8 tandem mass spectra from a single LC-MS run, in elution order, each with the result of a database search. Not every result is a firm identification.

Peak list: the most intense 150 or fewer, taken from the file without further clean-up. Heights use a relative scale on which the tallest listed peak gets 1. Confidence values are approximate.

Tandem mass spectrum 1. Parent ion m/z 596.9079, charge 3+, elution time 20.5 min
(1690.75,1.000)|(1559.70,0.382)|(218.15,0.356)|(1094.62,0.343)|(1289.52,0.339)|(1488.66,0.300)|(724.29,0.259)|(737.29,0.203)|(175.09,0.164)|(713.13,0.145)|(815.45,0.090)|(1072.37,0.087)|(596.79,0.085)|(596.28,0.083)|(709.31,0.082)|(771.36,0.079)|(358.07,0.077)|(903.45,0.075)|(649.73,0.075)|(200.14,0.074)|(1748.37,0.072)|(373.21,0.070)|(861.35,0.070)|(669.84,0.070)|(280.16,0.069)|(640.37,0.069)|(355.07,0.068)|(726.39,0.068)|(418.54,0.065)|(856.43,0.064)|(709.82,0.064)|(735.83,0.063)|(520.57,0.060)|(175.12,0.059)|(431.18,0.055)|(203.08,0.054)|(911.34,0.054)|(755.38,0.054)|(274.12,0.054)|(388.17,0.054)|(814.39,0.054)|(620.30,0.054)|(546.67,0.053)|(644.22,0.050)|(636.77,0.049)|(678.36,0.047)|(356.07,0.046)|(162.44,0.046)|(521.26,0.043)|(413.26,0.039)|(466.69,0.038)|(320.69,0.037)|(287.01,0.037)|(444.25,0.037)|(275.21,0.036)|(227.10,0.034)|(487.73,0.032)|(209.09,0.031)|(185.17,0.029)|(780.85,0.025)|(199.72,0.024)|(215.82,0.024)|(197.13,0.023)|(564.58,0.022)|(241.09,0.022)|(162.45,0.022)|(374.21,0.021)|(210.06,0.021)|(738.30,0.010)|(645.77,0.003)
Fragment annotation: 1559.70 -> y15-H3PO4, 218.15 -> y2, 1289.52 -> y12-H3PO4, 1488.66 -> y14-H3PO4, 724.29 -> y7, 737.29 -> b14-H3PO4^2+, 175.09 -> a2, 709.31 -> y13-H3PO4^2+, 200.14 -> y2-H2O, 861.35 -> y8, 431.18 -> y8^2+, 203.08 -> b2, 911.34 -> b8-NH3, 274.12 -> b3
Sequence: MAAKLS(ph)MDHGSC(cam)SDAK
Estimated confidence: strong, 90%
Protein: CaM kinase-like vesicle-associated protein (LOC113068838, A0A6P6MM53)
Residues the ladder does not order: M1-A2, K4-D8, G10-D14, A15-K16

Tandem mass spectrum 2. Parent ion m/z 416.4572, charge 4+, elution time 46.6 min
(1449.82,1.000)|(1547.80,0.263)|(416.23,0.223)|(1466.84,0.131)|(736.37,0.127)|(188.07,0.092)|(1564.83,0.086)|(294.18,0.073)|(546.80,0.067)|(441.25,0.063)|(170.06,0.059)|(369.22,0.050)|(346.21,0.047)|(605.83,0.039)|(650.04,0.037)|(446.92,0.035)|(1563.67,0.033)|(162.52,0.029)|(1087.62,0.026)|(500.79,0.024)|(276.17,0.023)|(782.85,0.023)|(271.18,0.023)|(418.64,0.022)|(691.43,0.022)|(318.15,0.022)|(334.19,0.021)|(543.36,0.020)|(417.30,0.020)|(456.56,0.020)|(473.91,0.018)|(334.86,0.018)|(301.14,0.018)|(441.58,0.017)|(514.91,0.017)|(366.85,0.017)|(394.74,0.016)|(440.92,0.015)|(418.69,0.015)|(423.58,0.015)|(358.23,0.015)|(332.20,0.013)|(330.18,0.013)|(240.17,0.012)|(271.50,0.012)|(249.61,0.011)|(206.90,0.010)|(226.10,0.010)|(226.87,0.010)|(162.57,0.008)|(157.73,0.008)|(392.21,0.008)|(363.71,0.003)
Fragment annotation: 1547.80 -> y12, 294.18 -> y2, 346.21 -> y5^2+, 276.17 -> y2-H2O, 691.43 -> y5
Sequence: DYGRYDMAQLRFK
Estimated confidence: very weak, 30%
Other contenders: something else (moderate, 70%)

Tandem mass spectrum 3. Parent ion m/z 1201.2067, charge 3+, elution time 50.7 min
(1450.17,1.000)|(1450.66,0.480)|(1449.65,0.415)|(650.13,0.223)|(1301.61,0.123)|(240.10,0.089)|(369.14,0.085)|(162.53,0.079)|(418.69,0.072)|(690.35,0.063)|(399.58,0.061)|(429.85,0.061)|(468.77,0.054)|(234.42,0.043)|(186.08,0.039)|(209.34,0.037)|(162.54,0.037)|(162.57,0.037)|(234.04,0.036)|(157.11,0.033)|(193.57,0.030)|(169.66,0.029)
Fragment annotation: -
Sequence: no reliable match

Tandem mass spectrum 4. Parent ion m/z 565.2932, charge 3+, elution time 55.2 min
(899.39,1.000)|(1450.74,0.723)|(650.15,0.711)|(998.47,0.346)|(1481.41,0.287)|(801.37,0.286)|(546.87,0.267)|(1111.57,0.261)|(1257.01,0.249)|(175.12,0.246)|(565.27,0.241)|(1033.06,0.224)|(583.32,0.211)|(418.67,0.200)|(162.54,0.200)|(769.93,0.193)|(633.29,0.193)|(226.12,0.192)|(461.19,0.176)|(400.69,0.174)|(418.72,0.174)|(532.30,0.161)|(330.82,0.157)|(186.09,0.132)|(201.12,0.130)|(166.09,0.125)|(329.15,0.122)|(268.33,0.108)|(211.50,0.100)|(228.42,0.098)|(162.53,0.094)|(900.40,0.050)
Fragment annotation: -
Sequence: no reliable match

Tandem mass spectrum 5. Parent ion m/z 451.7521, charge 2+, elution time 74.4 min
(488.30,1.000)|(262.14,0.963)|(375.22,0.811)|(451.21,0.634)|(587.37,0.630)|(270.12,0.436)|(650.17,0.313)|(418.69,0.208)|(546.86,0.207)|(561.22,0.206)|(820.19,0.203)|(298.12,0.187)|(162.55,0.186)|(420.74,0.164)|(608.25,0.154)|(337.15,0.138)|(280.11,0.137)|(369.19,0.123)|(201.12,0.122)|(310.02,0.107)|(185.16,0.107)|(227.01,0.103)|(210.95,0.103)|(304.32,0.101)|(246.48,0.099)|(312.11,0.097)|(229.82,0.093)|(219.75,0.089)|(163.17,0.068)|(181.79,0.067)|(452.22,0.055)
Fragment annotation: 488.30 -> y4, 262.14 -> y2, 375.22 -> y3, 587.37 -> y5, 298.12 -> b2-H2O
Sequence: EWVIIDK
Estimated confidence: strong, 90%
Residues the ladder does not order: E1-W2, D6-K7

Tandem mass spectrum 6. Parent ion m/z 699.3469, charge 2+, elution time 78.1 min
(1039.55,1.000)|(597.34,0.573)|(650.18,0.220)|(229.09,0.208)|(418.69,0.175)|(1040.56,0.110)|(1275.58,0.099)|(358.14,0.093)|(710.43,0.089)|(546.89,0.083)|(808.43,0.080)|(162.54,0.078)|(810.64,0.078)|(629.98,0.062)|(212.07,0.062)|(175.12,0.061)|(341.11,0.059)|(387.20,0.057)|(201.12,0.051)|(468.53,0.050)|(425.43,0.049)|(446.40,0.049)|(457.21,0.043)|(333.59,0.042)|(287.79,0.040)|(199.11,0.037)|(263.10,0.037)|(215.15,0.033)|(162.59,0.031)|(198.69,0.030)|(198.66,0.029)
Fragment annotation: 1039.55 -> y9, 597.34 -> y5, 229.09 -> b2, 1040.56 -> y9 isotope, 358.14 -> b3, 710.43 -> y6, 212.07 -> b2-NH3, 175.12 -> y1, 341.11 -> b3-NH3, 387.20 -> y3, 199.11 -> int. PT
Sequence: NNEPTMIPIPDR at M+1
Estimated confidence: strong, 85%
Other contenders: something else (very weak, 15%)
Residues the ladder does not order: P4-M6, P8-I9, P10-D11

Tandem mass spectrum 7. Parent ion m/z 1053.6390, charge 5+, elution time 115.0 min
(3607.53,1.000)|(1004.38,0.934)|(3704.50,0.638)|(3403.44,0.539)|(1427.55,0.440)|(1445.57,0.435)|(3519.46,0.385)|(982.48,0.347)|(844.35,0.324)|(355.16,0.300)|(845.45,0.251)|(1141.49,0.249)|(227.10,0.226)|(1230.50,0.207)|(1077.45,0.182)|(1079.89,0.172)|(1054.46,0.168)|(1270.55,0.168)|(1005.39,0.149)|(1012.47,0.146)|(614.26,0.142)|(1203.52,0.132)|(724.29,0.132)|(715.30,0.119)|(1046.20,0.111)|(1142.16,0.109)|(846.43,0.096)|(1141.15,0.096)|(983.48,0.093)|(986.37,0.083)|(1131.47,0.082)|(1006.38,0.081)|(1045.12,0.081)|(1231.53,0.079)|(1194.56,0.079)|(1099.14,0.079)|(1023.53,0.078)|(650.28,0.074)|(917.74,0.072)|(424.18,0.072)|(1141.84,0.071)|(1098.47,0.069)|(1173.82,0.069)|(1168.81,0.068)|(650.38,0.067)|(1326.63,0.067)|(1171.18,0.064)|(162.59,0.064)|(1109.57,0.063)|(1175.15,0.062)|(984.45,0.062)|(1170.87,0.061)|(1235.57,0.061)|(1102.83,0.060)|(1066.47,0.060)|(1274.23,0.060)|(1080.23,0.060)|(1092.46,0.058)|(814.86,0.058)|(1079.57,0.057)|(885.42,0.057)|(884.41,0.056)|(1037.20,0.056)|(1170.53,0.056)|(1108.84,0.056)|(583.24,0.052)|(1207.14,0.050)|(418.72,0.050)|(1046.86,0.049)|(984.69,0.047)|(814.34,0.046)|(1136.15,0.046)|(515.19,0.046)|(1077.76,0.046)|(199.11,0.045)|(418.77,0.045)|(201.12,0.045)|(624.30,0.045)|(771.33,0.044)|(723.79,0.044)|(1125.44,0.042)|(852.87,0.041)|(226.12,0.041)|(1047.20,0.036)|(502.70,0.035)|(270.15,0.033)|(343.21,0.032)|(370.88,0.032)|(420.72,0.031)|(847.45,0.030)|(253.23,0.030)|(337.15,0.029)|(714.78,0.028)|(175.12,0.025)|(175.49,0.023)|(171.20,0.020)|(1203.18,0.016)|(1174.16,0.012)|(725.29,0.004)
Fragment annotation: -
Sequence: unassigned

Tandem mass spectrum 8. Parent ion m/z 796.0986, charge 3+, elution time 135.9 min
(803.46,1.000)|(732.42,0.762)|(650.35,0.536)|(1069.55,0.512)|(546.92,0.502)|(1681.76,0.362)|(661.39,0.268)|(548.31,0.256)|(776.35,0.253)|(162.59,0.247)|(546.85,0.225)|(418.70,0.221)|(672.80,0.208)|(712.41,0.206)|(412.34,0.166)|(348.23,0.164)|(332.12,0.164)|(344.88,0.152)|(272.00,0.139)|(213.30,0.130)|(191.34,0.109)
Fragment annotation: 803.46 -> y9, 732.42 -> y8, 1069.55 -> b10, 661.39 -> y7, 548.31 -> y6
Sequence: KLELDIGEGNISTAAAAALASAATK
Estimated confidence: weak, 60%
Other contenders: something else (weak, 40%)

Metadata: Sample: Carassius carassius. Sample details: material: brain; extract: phosphopeptides (TiO2 enrichment). For digestion, trypsin was used. Recorded on Q Exactive.